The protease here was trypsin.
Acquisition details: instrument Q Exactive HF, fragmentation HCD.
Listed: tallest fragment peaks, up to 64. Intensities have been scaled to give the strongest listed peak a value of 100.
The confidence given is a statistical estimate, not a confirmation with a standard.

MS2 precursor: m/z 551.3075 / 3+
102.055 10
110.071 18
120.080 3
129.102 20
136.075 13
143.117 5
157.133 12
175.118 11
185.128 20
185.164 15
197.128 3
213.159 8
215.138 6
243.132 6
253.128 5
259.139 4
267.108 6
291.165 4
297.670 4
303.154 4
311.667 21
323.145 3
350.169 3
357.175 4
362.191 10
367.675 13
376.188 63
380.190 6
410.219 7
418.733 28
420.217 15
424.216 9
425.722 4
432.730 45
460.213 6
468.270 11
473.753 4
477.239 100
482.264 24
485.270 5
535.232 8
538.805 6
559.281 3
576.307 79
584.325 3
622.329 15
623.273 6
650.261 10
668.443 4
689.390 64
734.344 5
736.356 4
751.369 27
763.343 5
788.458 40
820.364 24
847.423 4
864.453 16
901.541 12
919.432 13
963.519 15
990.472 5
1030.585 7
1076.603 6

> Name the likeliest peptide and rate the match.
KNEIHEIVLVGGSTR
Confidence: almost certain, 99%

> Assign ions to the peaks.
102.055 E immonium
110.071 H immonium
175.118 y1+
185.164 IV-CO internal
213.159 IV internal
215.138 EI-CO internal
243.132 EI internal
259.139 y2-NH3+
267.108 HE internal
303.154 b5-NH3++
311.667 b5++
357.175 NEI internal
367.675 b6-NH3++
376.188 b6++
380.190 EIH internal
420.217 y4+
424.216 b7-NH3++
432.730 b7++
460.213 y5-NH3+
473.753 b8-NH3++
477.239 y5+
482.264 b8++
485.270 b4+
538.805 b9++
559.281 y6-NH3+
576.307 y6+
584.325 y11++
622.329 b5+
689.390 y7+
734.344 b6-NH3+
751.369 b6+
788.458 y8+
847.423 b7-NH3+
864.453 b7+
901.541 y9+
963.519 b8+
1030.585 y10+
1076.603 b9+

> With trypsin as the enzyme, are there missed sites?
1 (after K1).

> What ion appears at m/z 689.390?
The m/z 689.390 peak is y7+, meaning the last 7 residues (LVGGSTR), charge 1+.

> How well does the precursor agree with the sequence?
A theoretical m/z of 551.3090 puts the error at -2.8 ppm.